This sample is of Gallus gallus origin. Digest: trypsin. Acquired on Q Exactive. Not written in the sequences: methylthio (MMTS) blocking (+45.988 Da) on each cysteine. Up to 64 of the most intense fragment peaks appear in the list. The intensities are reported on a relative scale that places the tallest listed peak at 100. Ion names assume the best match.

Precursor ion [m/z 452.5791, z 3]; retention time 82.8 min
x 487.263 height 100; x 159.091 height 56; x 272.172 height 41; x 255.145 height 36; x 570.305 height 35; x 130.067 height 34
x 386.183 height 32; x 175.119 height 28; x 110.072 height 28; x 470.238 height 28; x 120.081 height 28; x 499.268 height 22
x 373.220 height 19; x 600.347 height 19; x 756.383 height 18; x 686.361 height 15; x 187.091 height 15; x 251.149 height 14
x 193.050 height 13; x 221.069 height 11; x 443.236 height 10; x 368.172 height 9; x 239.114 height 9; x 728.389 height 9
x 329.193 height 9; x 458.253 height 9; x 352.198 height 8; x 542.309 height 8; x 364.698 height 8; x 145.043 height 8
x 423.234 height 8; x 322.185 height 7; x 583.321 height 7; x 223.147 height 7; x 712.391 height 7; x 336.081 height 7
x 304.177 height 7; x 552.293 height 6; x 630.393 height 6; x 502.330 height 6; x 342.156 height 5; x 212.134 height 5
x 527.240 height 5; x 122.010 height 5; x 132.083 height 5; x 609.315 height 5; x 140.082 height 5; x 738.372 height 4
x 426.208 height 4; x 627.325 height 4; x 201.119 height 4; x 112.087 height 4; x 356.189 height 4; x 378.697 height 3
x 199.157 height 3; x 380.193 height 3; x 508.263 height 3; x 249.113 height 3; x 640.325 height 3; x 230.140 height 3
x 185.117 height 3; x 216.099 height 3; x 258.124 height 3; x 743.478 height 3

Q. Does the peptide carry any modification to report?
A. Nope.

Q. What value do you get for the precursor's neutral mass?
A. 1354.715 Da, i.e. (m/z − 1.00728) × 3.

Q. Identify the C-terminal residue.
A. R = arginine.

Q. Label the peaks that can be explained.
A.
175.12	y1
272.17	y2
373.22	y3
487.26	y4
600.35	y5
386.18	b3
499.27	b4
570.31	b5
756.38	b6
378.70	b6^2
255.15	y2-17
470.24	y4-17
583.32	y5-17
368.17	b3-18
552.29	b5-18
738.37	b6-18
542.31	a5
728.39	a6
216.10	internal NT
239.11	internal TH
251.15	internal HL
258.12	internal AW
352.20	internal THL
423.23	internal THLA
110.07	Imm-H
112.09	Imm-R-17
120.08	Imm-F
159.09	Imm-W

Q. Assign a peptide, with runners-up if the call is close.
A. FTHLAWINTPR - near certain, 99%

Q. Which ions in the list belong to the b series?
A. b3, b4, b5 and b6.

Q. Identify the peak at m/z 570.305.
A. m/z 570.305: b5, the first 5 residues (FTHLA), charge 1+.

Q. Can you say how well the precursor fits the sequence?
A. Calc. m/z 452.5788, error +0.6 ppm.

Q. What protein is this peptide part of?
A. thioredoxin-dependent peroxiredoxin (PRDX4, A0A8V0XCV1), residues 164 to 174.